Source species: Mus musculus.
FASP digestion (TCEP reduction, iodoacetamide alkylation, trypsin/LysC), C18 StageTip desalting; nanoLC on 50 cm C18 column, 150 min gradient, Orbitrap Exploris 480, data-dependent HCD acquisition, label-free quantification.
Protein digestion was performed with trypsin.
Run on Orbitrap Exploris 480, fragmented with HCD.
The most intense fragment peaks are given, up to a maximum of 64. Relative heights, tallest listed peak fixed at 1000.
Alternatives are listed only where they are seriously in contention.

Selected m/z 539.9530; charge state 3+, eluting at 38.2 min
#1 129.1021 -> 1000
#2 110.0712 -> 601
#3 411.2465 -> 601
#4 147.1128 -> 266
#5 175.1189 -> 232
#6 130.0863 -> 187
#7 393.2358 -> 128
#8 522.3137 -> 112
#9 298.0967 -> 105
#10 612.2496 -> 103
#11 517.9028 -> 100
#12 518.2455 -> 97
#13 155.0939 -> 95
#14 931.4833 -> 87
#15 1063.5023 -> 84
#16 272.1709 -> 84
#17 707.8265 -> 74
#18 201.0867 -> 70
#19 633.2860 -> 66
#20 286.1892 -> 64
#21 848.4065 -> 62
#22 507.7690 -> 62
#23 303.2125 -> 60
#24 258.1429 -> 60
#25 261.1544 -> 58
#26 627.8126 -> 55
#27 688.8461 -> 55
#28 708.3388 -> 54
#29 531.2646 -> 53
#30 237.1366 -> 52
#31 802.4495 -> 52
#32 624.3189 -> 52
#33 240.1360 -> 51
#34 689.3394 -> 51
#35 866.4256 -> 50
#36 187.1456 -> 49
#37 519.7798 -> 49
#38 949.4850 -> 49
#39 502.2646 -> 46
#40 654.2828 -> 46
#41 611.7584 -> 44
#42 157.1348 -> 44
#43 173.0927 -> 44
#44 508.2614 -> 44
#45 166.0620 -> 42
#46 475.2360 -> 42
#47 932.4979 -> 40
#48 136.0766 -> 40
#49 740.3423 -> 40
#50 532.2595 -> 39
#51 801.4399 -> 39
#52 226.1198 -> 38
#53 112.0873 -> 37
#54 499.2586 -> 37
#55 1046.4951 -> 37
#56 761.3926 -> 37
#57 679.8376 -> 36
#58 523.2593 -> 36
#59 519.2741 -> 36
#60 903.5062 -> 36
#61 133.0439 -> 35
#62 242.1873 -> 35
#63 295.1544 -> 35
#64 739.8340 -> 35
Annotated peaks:
147.1128  y1 +K
261.1544  y2 +N
633.2860  y5 +DQE
761.3926  y6 +K
848.4065  y7 +S
475.2360  y8++ +T
1063.5023  y9 +N
532.2595  y9++
624.3189  y11++ +AI
688.8461  y12++ +E
242.1873  b2 +LK
129.1021  y1-H2O
130.0863  y1-NH3
1046.4951  y9-NH3
523.2593  y9-H2O++
679.8376  y12-H2O++
Leading candidate: LKEAINTSKDQENK (confident, 99%)
Mass error: +0.1 ppm | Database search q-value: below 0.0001 | Organism: Mus musculus